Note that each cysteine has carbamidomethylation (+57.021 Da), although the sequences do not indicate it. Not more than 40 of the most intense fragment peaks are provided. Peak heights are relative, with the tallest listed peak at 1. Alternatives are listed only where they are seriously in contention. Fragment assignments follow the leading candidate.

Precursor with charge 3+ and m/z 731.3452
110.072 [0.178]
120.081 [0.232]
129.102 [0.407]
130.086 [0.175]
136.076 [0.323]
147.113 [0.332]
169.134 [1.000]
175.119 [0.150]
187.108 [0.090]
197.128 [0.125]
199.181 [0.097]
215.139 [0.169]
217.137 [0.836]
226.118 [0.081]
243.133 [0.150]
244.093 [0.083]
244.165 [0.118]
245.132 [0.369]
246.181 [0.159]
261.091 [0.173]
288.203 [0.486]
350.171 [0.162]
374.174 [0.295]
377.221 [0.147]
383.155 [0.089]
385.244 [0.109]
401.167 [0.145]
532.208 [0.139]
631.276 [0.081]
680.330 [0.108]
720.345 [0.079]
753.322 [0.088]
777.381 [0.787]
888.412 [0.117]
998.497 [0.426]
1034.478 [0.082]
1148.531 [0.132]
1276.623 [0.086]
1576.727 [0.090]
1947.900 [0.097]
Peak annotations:
m/z 217.137: a2
m/z 777.381: y7
m/z 129.102: y1-H2O
m/z 245.132: b2
m/z 147.113: y1
m/z 374.174: b3
m/z 130.086: y1-NH3
m/z 261.091: ME internal
m/z 215.139: EL-CO internal
m/z 246.181: y2
m/z 243.133: EL internal
m/z 377.221: y3
m/z 401.167: PSSE internal
m/z 532.208: PSSEM internal
m/z 1148.531: y10
m/z 888.412: y8-NH3
m/z 680.330: y6
m/z 1947.900: y17
m/z 1576.727: y14
m/z 1276.623: y11
m/z 244.093: EN internal
m/z 1034.478: y9
m/z 631.276: PSSEMV internal
m/z 226.118: QP internal
Peptide call: LMELENADKNEQPSSEMVK
Match probability: 99%
PTMs: none; Chemical formula: C90H150N24O35S2; Theoretical neutral mass: 2191.0137 Da; Matched intensity: 58%; Observed mass: 2191.014 Da; Residues whose order the peaks leave open: L1-M2, L4-E5, N6-D8, E11-Q12, S14-E16

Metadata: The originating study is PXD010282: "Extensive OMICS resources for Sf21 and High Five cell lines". Organisms in this study: Spodoptera frugiperda and Trichoplusia ni. Conditions of this sample: strain: Sf21; material: cells; extract: tryptic peptides, high pH reversed-phase prefractionated; method: MaxQuant Andromeda peak list, HCD FTMS. Proteins were digested with trypsin. Where isotope peaks gave a fragment's charge, it was converted to its singly charged m/z.